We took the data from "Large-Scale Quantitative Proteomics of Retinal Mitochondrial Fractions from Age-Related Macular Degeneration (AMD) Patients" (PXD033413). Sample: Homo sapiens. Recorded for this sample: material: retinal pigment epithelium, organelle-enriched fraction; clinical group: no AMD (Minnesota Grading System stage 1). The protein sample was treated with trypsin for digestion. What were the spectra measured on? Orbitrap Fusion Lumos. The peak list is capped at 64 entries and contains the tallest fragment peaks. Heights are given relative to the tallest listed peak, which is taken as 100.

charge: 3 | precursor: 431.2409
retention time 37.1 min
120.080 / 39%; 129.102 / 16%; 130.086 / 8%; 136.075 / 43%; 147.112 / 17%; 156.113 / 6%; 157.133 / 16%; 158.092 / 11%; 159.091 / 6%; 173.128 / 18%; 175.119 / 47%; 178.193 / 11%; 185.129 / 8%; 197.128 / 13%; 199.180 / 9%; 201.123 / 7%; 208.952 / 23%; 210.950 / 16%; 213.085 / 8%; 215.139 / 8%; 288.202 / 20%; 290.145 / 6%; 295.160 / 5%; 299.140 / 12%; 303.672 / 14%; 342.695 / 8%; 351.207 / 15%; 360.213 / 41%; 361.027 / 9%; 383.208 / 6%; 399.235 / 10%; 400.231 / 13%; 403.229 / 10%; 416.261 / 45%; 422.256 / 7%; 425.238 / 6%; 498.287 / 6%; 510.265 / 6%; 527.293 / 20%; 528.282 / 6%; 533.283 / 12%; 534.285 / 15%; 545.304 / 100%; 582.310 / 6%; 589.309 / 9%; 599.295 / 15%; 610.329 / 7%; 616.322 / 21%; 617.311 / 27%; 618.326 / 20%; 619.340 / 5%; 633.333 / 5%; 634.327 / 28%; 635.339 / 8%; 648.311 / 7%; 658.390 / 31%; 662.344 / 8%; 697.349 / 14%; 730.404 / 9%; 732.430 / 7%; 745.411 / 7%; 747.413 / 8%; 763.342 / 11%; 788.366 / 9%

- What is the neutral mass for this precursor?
  By the relation M = (m/z − 1.00728) × 3, M is 1290.701 Da.

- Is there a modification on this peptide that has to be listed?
  Negative.

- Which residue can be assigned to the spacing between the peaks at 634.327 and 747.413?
  Gap of 113.086 observed, consistent with residue mass 113.084 for leucine or isoleucine (L/I).

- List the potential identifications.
  KRDFSLEQLR, 99%

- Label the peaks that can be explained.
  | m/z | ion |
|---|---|
| 545.304 | y4+ |
| 175.119 | y1+ |
| 416.261 | y3+ |
| 120.080 | F immonium |
| 658.390 | y5+ |
| 634.327 | b5+ |
| 616.322 | b5-H2O+ |
| 288.202 | y2+ |
| 527.293 | y4-H2O+ |
| 173.128 | internal SL-CO |
| 400.231 | b3+ |
| 158.092 | y1-NH3+ |
| 399.235 | y3-NH3+ |
| 747.413 | b6+ |
| 745.411 | y6+ |
| 201.123 | internal SL |
| 383.208 | b3-NH3+ |
| 528.282 | y4-NH3+ |
| 425.238 | precursor-H2O+++ |
| 582.310 | y9++ |